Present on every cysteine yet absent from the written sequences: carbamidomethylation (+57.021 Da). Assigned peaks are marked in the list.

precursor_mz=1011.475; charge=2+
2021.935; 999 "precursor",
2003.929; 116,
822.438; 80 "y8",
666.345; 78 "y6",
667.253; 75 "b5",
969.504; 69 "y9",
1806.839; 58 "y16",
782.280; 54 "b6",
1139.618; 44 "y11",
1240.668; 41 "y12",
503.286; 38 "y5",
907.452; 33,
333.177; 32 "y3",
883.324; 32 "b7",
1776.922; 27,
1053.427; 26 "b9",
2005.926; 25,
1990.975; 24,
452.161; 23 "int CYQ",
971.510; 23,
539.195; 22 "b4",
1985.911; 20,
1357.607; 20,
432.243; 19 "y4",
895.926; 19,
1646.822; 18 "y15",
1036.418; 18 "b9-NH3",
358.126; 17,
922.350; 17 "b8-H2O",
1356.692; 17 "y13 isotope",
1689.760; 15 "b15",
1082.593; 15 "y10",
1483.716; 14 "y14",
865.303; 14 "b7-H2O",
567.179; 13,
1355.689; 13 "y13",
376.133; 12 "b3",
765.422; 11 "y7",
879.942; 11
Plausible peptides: {"NTCYQDTGLFGVYAVADK": "99%"}
Calculated monoisotopic mass: 2020.9200 Da
Backbone bonds with an ion: 14 of 17
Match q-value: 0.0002
Neutral mass: 2020.935 Da
Termini: one end was not made by the enzyme

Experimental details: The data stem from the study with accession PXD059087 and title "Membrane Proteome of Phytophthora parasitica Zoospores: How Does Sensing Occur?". This sample is of Phytophthora nicotianae origin. Sample conditions: material: zoospore flagella membrane fraction; time: zoospore stage; medium: V8 liquid medium, then 2% water agar for 7 days, zoospores released in water; extract: membrane-enriched (Mem-PER), SDS-PAGE gel band in-gel tryptic digest. Proteins were subjected to digestion with trypsin. MS instrument: timsTOF Pro.